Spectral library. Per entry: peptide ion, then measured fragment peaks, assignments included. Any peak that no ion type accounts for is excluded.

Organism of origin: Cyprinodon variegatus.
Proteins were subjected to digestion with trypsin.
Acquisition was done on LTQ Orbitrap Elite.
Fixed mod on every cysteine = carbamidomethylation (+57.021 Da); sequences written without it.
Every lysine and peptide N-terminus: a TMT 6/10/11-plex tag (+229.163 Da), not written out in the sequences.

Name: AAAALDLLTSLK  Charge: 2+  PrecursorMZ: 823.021
230.170	76	tag ion
273.213	15	a1
301.208	22	b1
344.251	11	a2
371.194	7	int. AALD
372.244	26	b2
376.276	31	y1
415.286	8	a3
443.281	33	b3
486.326	7	a4
489.361	8	y2
514.318	27	b4
576.393	11	y3
627.402	13	b5
677.441	11	y4
742.430	100	b6
790.522	11	y5
855.514	22	b7
903.603	7	y6
1018.629	17	y7
Estimated confidence: high

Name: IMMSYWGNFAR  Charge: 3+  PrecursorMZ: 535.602
120.081	19	imm. F
136.076	90	imm. Y
159.092	100	imm. W
175.119	18	y1
230.170	35	tag ion
246.157	9	y2
315.259	9	a1
319.139	10	int. GNF
343.254	48	b1
474.295	54	b2
564.288	70	y5
605.335	44	b3
674.353	21	b4-H2O
692.367	58	b4
750.364	29	y6
855.435	11	b5
Estimated confidence: high

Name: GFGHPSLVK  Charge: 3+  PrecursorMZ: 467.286
110.071	88	imm. H
120.081	5	imm. F
230.170	46	tag ion
287.192	11	b1
314.674	11	b4++
376.276	50	y1
406.266	19	a2
434.261	19	b2
463.286	17	a3
475.344	41	y2
491.281	100	b3
588.428	23	y3
600.345	82	a4
628.342	34	b4
675.461	39	y4
772.511	15	y5
794.415	9	b6-H2O
812.426	4	b6
Estimated confidence: high

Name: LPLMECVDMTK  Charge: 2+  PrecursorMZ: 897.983
104.053	2	imm. M
133.043	4	imm. C(cam)
230.170	100	tag ion
315.260	31	a1
342.185	4	int. PLM
343.254	29	b1
376.277	8	y1
421.120	2	int. MEC
471.229	7	int. PLME
477.323	9	y2
553.389	6	b3
608.364	13	y3
631.259	4	int. PLMEC
723.390	11	y4
813.471	5	b5
822.459	7	y5
982.491	6	y6
Estimated confidence: high

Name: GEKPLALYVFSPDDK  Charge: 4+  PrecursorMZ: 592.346
120.081	16	imm. F
136.076	19	imm. Y
185.092	2	int. SP
230.170	13	tag ion
376.275	14	y1
491.303	10	y2
606.330	17	y3
703.382	30	y4
773.492	10	b3
790.418	7	y5
937.489	2	y6
955.634	11	a5
983.628	20	b5
1026.669	17	a6
1054.657	100	b6
1139.755	17	a7
1167.749	97	b7
1302.818	15	a8
1330.812	42	b8
1429.890	7	b9
Estimated confidence: high